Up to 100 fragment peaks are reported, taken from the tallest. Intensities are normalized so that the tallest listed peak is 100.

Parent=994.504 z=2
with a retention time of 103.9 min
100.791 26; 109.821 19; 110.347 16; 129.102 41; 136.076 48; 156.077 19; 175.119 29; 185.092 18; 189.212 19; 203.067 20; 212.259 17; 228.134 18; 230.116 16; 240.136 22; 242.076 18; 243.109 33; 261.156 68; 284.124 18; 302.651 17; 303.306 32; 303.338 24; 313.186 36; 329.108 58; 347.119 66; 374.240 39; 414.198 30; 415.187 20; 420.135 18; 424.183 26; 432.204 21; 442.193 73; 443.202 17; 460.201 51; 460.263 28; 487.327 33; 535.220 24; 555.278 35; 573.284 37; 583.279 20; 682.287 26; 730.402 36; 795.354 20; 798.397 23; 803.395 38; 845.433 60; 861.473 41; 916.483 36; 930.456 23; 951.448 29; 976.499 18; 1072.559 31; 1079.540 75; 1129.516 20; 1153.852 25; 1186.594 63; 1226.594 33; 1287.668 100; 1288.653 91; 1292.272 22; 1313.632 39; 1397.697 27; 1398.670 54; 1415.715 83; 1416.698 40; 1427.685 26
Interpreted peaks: 129.102 [y1-H2O]; 203.067 [b2]; 228.134 [int NI]; 242.076 [b3-H2O]; 261.156 [y2]; 329.108 [b4-H2O]; 347.119 [b4]; 374.240 [y3]; 442.193 [b5-H2O]; 460.201 [b5]; 487.327 [y4]; 555.278 [b6-H2O]; 573.284 [b6]; 730.402 [y6]; 845.433 [y7]; 1072.559 [y9]; 1186.594 [y10]; 1287.668 [y11]; 1397.697 [y12-H2O]; 1398.670 [y12-NH3]; 1415.715 [y12]
Putative peptide: DSGSLLQTNNIDNELLNK - 99%
Molecular formula: C82H138N24O33; Calculated monoisotopic mass: 1986.9858 Da; Precursor neutral mass: 1986.993 Da

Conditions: Protein cleavage by trypsin. Fragmentation mode: HCD.